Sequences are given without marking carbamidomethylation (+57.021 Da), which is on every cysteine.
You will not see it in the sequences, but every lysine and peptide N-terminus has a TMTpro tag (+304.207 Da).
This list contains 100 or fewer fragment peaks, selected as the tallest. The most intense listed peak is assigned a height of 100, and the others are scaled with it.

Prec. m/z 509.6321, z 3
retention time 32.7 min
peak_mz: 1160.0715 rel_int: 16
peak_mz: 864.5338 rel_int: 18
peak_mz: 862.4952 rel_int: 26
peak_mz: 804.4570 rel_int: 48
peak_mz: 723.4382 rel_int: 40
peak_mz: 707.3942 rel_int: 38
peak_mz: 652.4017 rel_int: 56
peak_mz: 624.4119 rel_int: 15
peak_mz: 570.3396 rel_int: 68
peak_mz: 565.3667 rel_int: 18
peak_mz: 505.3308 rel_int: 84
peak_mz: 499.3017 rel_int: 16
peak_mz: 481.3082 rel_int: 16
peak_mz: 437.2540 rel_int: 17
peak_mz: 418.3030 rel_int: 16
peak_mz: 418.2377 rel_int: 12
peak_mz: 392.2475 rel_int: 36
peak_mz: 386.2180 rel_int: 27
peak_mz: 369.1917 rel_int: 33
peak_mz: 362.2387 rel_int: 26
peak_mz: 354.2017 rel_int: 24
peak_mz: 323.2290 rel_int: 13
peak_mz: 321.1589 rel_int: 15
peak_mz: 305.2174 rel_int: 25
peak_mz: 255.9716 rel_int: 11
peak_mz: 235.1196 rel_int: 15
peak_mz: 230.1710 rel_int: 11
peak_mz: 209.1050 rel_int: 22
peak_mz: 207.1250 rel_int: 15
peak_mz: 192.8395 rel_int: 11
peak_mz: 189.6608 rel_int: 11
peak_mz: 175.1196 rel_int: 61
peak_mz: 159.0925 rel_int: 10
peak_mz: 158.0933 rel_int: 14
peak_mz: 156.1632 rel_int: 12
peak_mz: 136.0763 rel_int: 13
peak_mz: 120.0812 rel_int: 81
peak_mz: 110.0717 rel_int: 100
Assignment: SLFAPHALPNR
Estimated confidence: 99%
Mods: only the fixed ones
Chemical formula: C64[13C]7H112N18[15N]2O17
Calculated monoisotopic mass: 1525.8690 Da
Mass error: +3.6 ppm
Share of listed intensity explained: 75%
Backbone bonds with an ion: 9 of 10
Neutral mass: 1525.874 Da
Order taken from the database: P9-N10
Labelled peaks: 110.0717 (H immonium), 120.0812 (F immonium), 158.0933 (y1-NH3), 175.1196 (y1), 207.1250 (PH-CO internal), 209.1050 (HA internal), 235.1196 (PH internal), 305.2174 (whole tag), 354.2017 (y6++), 369.1917 (y3-NH3), 386.2180 (y3), 392.2475 (b1), 499.3017 (y4), 505.3308 (b2), 570.3396 (y5), 624.4119 (a3), 652.4017 (b3), 707.3942 (y6), 723.4382 (b4), 804.4570 (y7)

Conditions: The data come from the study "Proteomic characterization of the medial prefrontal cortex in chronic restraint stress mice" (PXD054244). The sample was sourced from Mus musculus. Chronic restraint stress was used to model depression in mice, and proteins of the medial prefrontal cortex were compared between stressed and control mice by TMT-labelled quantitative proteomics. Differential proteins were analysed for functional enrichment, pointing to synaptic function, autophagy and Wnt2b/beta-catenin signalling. Recorded for this sample: material: medial prefrontal cortex. Proteolysis: trypsin. Instrument of acquisition: Orbitrap Fusion Lumos.